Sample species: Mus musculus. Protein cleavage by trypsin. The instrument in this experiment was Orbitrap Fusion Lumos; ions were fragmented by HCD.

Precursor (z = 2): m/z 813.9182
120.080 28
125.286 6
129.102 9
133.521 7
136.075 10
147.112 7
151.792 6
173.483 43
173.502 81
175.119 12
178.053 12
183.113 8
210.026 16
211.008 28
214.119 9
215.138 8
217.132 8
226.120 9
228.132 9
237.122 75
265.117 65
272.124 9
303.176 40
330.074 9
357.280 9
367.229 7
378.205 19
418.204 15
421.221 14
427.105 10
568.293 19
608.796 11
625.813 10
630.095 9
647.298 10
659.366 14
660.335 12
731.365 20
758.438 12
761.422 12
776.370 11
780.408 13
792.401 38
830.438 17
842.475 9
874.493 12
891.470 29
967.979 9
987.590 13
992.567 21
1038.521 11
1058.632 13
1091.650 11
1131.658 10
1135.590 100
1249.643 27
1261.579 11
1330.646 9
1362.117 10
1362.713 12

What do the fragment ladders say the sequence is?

At charge 2+, a precursor m/z of 813.9182 gives a neutral mass of 1625.822 Da.

y series (read from the C-terminus; start 19.018, water plus a proton):
y1 175.119: +156.101 = R
y2 303.176: +128.057 = Q
y3 418.204: +115.028 = D
y? 792.401: +374.197 = an unresolved gap
y? 891.470: +99.069 = V
y? 1038.521: +147.051 = F
y? 1135.590: +97.069 = P
y? 1249.643: +114.053 = N
y? 1362.713: +113.070 = L/I
Whole peptide (MH+) minus the last y ion: 264.12 = possibly T + Y (order not shown)

b ladder from the N-terminus, baseline proton = 1.007:
b2 265.117: +264.110 = possibly T + Y (order not shown)
b3 378.205: +113.088 = L/I

Together the steps give {264.110}LNPFV{374.197}DQR, with each open stretch written as its mass. Each L may be isoleucine.

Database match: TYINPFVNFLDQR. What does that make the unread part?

- TY: calculated 264.111, observed 264.110
- NFL: calculated 374.195, observed 374.197
Calculated mass 1625.820 Da; observed 1625.822 Da.

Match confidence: 99%
Ions assigned: 120.080 imm F | 136.075 imm Y | 175.119 y1 | 214.119 internal VN | 228.132 internal IN | 237.122 a2 | 265.117 b2 | 303.176 y2 | 378.205 b3 | 418.204 y3 | 568.293 y9^2 | 660.335 y5-H2O | 792.401 y6 | 891.470 y7 | 1038.521 y8 | 1135.590 y9 | 1249.643 y10 | 1362.713 y11